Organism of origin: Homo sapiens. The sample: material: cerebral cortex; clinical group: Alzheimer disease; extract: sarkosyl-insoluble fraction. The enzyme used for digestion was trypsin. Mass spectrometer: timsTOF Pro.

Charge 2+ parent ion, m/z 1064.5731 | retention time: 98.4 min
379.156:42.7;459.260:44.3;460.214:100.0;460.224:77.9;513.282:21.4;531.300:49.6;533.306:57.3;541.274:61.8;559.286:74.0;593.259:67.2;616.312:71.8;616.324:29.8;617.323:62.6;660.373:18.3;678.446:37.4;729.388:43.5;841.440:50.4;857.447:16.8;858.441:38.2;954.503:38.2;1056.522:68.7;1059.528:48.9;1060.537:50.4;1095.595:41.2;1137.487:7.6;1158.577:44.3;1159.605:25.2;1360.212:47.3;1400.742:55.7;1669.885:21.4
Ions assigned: y4 459.26; y10 1059.53; y11 +V 1158.58; b4 460.22; b5 +V 559.29; b6 +G 616.31; b7 +I 729.39; b8 +Q 857.45; b16 1669.89; b5-H2O 541.27; y10 M+1 1060.54
Best candidate: (+26)-FTANVGIQIVGDDLTVTNPK
ID confidence: possible
Competing matches: nothing close
Neutral mass: 2127.132 Da